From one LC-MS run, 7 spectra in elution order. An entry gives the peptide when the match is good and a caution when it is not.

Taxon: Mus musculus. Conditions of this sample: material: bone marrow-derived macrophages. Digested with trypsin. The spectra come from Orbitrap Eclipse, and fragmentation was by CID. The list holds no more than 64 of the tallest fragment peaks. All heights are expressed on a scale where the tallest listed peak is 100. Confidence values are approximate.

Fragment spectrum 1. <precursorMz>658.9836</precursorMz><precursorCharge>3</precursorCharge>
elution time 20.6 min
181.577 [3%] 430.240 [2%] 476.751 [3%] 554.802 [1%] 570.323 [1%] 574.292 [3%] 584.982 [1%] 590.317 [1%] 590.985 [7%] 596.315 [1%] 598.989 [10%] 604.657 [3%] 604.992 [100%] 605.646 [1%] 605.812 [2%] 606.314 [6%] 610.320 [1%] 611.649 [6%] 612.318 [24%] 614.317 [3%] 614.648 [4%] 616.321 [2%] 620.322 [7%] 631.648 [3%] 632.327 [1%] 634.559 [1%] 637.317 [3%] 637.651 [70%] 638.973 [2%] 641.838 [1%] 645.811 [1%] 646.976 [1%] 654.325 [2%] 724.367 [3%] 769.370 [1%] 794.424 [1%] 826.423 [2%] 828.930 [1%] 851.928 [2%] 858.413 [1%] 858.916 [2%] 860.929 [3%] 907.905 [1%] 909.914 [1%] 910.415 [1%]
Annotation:
430.240  y4
769.370  b4
605.812  b7(2+) +RER
596.315  y6-98
476.751  y9-98(2+)
554.802  y10-98(2+)
632.327  b8-18(2+)
724.367  b10-98(2+)
851.928  b13-98(2+)
637.651  parent-64(3+)
Candidate: (+304.21)-M(+15.99)TSERERAPS(+79.97)PASR (confidence 90%)

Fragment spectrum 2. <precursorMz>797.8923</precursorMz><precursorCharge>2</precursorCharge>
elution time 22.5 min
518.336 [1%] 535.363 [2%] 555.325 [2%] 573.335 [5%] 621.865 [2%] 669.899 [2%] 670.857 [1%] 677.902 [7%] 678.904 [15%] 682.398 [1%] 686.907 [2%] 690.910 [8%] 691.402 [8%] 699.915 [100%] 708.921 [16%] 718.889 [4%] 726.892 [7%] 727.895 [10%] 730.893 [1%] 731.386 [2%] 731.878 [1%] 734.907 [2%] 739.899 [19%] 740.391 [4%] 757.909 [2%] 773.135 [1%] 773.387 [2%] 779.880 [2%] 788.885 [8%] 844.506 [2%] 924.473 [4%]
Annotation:
573.335  y5
518.336  b2 +(+304.21)-GR
555.325  y5-18
924.473  b5-98
788.885  parent-18(2+)
Candidate: (+304.21)-GRS(+79.97)RT(+79.97)PLTSR (confidence 45%); or (+304.21)-GRSRT(+79.97)PLTS(+79.97)R (confidence 5%); or another sequence or form (confidence 50%)
Positional isomers that this scan does not fully resolve.

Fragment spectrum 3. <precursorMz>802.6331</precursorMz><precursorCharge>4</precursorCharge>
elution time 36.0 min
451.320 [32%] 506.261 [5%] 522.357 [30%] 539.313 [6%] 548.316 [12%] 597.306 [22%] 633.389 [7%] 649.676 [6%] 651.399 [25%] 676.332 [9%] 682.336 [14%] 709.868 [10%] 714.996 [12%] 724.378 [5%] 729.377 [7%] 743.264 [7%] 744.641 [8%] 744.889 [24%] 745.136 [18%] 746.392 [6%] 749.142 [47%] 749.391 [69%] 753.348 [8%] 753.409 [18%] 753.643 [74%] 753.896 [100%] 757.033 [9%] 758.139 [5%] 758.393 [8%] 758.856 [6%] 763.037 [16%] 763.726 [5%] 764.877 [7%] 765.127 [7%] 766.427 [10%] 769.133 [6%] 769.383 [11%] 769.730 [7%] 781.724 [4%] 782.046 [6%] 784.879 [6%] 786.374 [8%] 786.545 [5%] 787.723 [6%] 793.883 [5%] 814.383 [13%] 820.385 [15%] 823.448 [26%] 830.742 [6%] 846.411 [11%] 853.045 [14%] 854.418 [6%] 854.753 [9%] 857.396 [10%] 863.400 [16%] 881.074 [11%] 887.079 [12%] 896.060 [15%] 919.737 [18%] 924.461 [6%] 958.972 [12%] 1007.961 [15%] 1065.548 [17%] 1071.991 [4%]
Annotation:
451.320  y1 +K(+304.21)
522.357  y2 +A
651.399  y3 +E
766.427  y4 +D
823.448  y5 +G
1065.548  y7 +NQ
846.411  y14(2+)
924.461  y15(2+) +R
1007.961  y16(2+) +S(+79.97)
854.753  y18(3+) +K(+304.21)D
597.306  b5(2+)
758.856  b7(2+) +S(+79.97)R
1071.991  b14(2+)
714.996  b14(3+)
853.045  b18(3+)
896.060  b19(3+) +E
919.737  b20(3+) +A
633.389  y3-18
958.972  y16-98(2+)
548.316  b5-98(2+)
709.868  b7-98(2+)
758.393  b8-98(2+)
Candidate: (+304.21)-SS(+79.97)SK(+304.21)DS(+79.97)RPSQAAGDNQGDEAK(+304.21) (confidence 35%); or (+304.21)-S(+79.97)SSK(+304.21)DS(+79.97)RPSQAAGDNQGDEAK(+304.21) (confidence 30%); or (+304.21)-SSS(+79.97)K(+304.21)DS(+79.97)RPSQAAGDNQGDEAK(+304.21) (confidence 30%)
Positional isomers that this scan does not fully resolve.

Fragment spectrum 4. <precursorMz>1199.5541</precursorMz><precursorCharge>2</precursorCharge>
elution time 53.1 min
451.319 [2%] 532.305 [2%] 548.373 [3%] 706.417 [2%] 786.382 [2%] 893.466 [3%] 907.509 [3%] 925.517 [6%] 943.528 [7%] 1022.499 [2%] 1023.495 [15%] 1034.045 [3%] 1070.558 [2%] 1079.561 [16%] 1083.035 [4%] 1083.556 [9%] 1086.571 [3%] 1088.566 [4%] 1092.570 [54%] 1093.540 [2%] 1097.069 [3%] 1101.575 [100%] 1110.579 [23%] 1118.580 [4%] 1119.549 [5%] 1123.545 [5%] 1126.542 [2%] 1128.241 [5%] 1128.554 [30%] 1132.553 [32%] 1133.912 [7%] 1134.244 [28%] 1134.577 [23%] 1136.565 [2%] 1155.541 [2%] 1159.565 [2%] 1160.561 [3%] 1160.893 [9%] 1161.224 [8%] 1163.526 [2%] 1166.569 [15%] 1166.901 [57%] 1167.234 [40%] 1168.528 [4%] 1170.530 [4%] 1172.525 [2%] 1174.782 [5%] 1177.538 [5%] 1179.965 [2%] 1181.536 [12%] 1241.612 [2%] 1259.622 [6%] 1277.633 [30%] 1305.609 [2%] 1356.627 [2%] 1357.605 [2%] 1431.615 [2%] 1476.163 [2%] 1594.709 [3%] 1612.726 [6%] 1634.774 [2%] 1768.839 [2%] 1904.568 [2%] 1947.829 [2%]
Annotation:
893.466  y9
1022.499  y10 +E
1093.540  y11 +A
1357.605  y13 +PS(+79.97)
1612.726  y16 +PGT
1768.839  y17 +R
786.382  b4
1259.622  y13-98
1594.709  y16-18
532.305  b3-98
943.528  b7-98
1023.495  b7-18
Candidate: (+304.21)-GTS(+79.97)RPGTPS(+79.97)AEAASTSSTLR (confidence 35%); or (+304.21)-GTS(+79.97)RPGT(+79.97)PSAEAASTSSTLR (confidence 30%); or (+304.21)-GT(+79.97)SRPGTPS(+79.97)AEAASTSSTLR (confidence 10%); or (+304.21)-GT(+79.97)SRPGT(+79.97)PSAEAASTSSTLR (confidence 10%); or another sequence or form (confidence 15%)
Positional isomers that this scan does not fully resolve.

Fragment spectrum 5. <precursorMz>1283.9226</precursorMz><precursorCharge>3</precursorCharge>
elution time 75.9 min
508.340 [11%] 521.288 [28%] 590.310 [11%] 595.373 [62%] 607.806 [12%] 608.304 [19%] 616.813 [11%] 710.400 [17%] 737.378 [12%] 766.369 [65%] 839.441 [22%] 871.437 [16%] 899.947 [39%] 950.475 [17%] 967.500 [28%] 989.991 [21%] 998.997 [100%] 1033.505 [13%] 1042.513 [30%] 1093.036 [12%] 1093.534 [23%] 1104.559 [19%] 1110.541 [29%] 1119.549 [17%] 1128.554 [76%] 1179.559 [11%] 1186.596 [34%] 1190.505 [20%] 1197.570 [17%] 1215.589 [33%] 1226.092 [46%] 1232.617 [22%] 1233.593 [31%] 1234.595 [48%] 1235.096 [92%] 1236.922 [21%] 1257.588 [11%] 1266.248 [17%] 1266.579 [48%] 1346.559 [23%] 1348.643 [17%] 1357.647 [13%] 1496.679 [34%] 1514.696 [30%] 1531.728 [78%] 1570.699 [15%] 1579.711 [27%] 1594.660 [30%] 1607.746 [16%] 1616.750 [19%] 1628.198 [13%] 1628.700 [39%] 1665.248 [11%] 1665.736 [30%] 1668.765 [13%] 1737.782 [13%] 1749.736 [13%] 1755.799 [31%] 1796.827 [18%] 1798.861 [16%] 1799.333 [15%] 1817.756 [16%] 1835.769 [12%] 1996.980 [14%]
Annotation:
508.340  y2 +GK(+304.21)
595.373  y3 +S
710.400  y4 +D
839.441  y5 +E
967.500  y6 +Q
1104.559  y7 +H
1232.617  y8 +Q
616.813  y8(2+)
1531.728  y11 +PSD
766.369  y11(2+)
871.437  y13(2+) +PL
899.947  y14(2+) +G
950.475  y15(2+) +T
1996.980  y16 +P
998.997  y16(2+)
1042.513  y17(2+) +S
1093.036  y18(2+) +T
1128.554  y19(2+) +A
1234.595  y21(2+) +PD
1665.248  y29(2+)
521.288  b2 +(+304.21)-TD
1594.660  b12
1628.198  b28(2+)
1215.589  y8-17
607.806  y8-18(2+)
608.304  y8-17(2+)
1514.696  y11-17
989.991  y16-18(2+)
1033.505  y17-18(2+)
1119.549  y19-18(2+)
1226.092  y21-17(2+)
1348.643  y24-17(2+)
590.310  b3-18
737.378  b4-18
1110.541  b8-98
1190.505  b8-18
1197.570  b9-98
1496.679  b12-98
1668.765  b14-98
1755.799  b15-98
1835.769  b15-18
1093.534  y18(2+) iso1
1235.096  y21(2+) iso1
1628.700  b28(2+) iso1
1665.736  y29(2+) iso1
Candidate: (+304.21)-TDSFS(+79.97)NTASSPDATSPTGPLPSDQHQEDSGK(+304.21) (confidence 45%); or (+304.21)-TDS(+79.97)FSNTASSPDATSPTGPLPSDQHQEDSGK(+304.21) (confidence 35%); or (+304.21)-T(+79.97)DSFSNTASSPDATSPTGPLPSDQHQEDSGK(+304.21) (confidence 10%)
Positional isomers that this scan does not fully resolve.

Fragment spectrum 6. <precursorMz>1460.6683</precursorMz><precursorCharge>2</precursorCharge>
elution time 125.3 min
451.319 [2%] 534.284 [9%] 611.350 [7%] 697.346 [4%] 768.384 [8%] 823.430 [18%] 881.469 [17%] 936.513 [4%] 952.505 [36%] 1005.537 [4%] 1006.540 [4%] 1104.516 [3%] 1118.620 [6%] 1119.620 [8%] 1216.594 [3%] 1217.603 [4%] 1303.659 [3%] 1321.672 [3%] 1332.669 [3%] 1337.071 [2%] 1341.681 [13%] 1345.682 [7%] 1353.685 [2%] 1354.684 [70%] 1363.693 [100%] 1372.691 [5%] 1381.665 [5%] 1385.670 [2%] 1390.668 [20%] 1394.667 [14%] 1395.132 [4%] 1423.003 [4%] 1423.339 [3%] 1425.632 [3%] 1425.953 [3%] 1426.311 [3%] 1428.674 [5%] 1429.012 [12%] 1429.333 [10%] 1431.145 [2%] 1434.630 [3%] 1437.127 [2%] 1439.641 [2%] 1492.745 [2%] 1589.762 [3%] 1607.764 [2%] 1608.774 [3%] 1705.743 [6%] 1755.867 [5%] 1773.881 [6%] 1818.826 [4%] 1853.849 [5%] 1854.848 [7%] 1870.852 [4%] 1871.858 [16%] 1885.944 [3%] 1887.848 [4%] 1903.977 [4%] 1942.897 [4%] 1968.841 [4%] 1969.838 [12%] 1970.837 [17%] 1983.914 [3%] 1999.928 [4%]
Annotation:
451.319  y1 +K(+304.21)
611.350  y2 +C(+57.02)
823.430  y4 +PD
936.513  y5 +L
1216.594  y7 +LS(+79.97)
1968.841  y14
534.284  b3 +(+304.21)-GGD
697.346  b4 +Y
768.384  b5 +A
881.469  b6 +L
952.505  b7 +A
1321.672  b11
1005.537  y6-98
1118.620  y7-98
1870.852  y14-98
1303.659  b11-18
1999.928  b17-98
1006.540  y6-98 iso1
1119.620  y7-98 iso1
1217.603  y7 iso1
Candidate: (+304.21)-GGDYALAPGSQTS(+79.97)DLS(+79.97)LPDC(+57.02)K(+304.21) (confidence 65%); or (+304.21)-GGDYALAPGSQT(+79.97)SDLS(+79.97)LPDC(+57.02)K(+304.21) (confidence 25%); or (+304.21)-GGDYALAPGS(+79.97)QTSDLS(+79.97)LPDC(+57.02)K(+304.21) (confidence 10%)
Positional isomers that this scan does not fully resolve.

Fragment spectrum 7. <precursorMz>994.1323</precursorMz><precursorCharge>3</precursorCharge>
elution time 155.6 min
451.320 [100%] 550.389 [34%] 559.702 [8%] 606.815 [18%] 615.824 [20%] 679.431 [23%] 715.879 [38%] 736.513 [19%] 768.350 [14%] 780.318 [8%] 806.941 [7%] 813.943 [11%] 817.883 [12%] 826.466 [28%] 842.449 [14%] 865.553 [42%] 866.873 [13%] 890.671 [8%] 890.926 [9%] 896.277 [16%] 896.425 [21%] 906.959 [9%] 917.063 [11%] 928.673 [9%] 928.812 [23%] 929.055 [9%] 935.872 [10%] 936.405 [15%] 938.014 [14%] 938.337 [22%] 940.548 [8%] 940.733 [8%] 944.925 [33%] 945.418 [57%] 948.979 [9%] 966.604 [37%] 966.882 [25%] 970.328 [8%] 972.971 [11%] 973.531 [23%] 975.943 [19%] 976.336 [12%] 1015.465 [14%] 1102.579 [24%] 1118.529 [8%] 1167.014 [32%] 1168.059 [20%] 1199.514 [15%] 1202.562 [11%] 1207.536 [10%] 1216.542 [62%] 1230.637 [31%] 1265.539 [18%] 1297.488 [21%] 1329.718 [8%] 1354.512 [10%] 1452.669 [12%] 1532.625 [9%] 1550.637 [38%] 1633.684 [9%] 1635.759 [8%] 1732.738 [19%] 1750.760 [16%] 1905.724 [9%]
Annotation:
451.320  y1 +K(+304.21)
550.389  y2 +V
679.431  y3 +E
826.466  y4 +M(+15.99)
973.531  y5 +F
1102.579  y6 +E
1230.637  y7 +Q
615.824  y7(2+)
1329.718  y8 +V
715.879  y9(2+) +T
813.943  y11(2+) +PV
842.449  y12(2+) +G
1015.465  b6
1297.488  b8 +S(+79.97)D
1354.512  b9 +G
1550.637  b11 +PV
1750.760  b13 +TV
606.815  y7-18(2+)
1199.514  b8-98
1452.669  b11-98
1532.625  b11-18
1633.684  b12-18
1732.738  b13-18
Candidate: (+304.21)-SLDS(+79.97)DLS(+79.97)DGPVTVQEFM(+15.99)EVK(+304.21) (confidence 75%); or (+304.21)-S(+79.97)LDSDLS(+79.97)DGPVTVQEFM(+15.99)EVK(+304.21) (confidence 15%); or (+304.21)-S(+79.97)LDS(+79.97)DLSDGPVTVQEFM(+15.99)EVK(+304.21) (confidence 10%)
Positional isomers that this scan does not fully resolve.